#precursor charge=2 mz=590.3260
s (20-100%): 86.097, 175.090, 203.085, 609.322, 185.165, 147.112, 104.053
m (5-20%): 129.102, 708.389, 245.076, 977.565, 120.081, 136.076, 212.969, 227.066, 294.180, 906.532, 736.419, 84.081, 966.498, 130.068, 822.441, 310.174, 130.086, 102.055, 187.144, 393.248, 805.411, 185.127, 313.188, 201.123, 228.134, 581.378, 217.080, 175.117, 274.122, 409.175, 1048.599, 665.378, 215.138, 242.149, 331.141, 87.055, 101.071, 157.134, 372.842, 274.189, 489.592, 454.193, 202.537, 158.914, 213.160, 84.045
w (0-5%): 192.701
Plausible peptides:
1) MAAGIALELYK (0.99)
Mods: none
Calculated monoisotopic mass: 1178.6369 Da
Mass error: +0.4 ppm
Cleavages seen: 8 of 10
From protein: Carboxypeptidase (SCPEP1, Q2NKZ9)
Protein positions: 168-178
Species: Bos taurus
Neutral mass: 1178.637 Da
Residues the ladder does not order: L7-L9
Peak labels: 84.045: imm(E-H2O) | 84.081: imm(K-NH3) | 86.097: imm(L/I) | 102.055: imm(E) | 104.053: imm(M) | 129.102: y1-H2O | 130.086: y1-NH3 | 136.076: imm(Y) | 147.112: y1 | 157.134: int. IA-CO | 175.090: a2 | 185.127: int. IA | 203.085: b2 | 242.149: int. AGI | 274.122: b3 | 310.174: y2 | 313.188: int. AAGI | 331.141: b4 | 665.378: y5 | 736.419: y6 | 906.532: y8 | 977.565: y9 | 1048.599: y10

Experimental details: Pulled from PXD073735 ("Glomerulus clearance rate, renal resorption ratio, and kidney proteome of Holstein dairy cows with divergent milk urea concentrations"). Species of origin: Bos taurus. Conditions of this sample: strain: German Holstein; material: kidney cortex and medulla; medium: total mixed ration, 15% crude protein. Protease: trypsin. Measured on Q Exactive HF.